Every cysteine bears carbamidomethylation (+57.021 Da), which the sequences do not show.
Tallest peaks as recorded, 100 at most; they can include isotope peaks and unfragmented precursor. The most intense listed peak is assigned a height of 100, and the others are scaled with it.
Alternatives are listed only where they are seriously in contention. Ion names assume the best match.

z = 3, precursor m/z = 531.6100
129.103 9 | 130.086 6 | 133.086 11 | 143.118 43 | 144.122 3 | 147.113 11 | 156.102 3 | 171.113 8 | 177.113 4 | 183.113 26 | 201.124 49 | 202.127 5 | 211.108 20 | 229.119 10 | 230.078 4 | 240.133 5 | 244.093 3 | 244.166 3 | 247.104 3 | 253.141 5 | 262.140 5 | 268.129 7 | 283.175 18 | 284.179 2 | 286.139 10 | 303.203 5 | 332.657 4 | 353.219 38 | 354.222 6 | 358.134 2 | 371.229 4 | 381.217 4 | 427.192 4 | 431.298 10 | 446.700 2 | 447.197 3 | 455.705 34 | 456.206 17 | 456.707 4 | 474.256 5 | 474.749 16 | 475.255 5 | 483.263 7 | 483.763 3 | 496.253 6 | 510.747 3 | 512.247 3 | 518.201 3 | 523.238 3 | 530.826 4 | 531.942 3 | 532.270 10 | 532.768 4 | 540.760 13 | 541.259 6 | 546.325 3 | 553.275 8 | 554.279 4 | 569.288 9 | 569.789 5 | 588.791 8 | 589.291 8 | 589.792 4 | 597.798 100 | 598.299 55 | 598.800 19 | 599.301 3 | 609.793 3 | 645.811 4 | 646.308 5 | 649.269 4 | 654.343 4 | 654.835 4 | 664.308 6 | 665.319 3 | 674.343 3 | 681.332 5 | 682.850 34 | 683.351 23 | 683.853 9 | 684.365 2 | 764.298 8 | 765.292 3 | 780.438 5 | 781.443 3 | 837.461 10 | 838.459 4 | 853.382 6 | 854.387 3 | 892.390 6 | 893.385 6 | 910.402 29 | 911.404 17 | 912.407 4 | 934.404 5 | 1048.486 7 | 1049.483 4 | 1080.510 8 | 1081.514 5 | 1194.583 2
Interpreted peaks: 147.113 (y1+ +K), 303.203 (y3+ +GV), 431.298 (y4+ +K), 546.325 (y5+ +D), 780.438 (y7+ +PH), 837.461 (y8+ +G), 483.263 (y9++ +Q), 569.288 (y11++ +GD), 1194.583 (y12+ +G), 597.798 (y12++), 654.343 (y13++ +I), 682.850 (y14++ +G), 229.119 (b2+ +EV), 286.139 (b3+ +G), 645.811 (b13++), 129.103 (y1-H2O+), 130.086 (y1-NH3+), 474.256 (y9-H2O++), 474.749 (y9-NH3++), 588.791 (y12-H2O++), 674.343 (y14-NH3++), 211.108 (b2-H2O+), 268.129 (b3-H2O+), 381.217 (b4-H2O+), 201.124 (a2+), 143.118 (GI-CO internal), 171.113 (GI internal), 230.078 (GGD internal), 244.093 (DQ internal), 358.134 (GGDQ internal), 144.122 (GI-CO internal isotope), 202.127 (a2+ isotope), 475.255 (y9-NH3++ isotope), 483.763 (y9++ isotope), 569.789 (y11++ isotope), 589.291 (y12-H2O++ isotope), 589.792 (y12-H2O++ 2nd isotope), 598.299 (y12++ isotope), 598.800 (y12++ 2nd isotope), 599.301 (y12++ 3rd isotope), 646.308 (b13++ isotope), 683.351 (y14++ isotope), 683.853 (y14++ 2nd isotope), 781.443 (y7+ isotope), 838.459 (y8+ isotope)
Leading candidate: EVGIGGDQGPHDKGVK (probable, 90%)
Modifications: none
Chemical formula: C67H109N21O24
Error: +8.0 ppm
Intensity explained: 58%
Source protein: DNA-binding protein RFX5 (RFX5, P48382)
Location: 416-431
Precursor neutral mass: 1591.808 Da
Stretches of unproven order: E1-V2, G6-D7, P10-H11, G14-V15

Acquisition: Biological source: Homo sapiens. The digesting enzyme was trypsin. How were the ions fragmented? By HCD.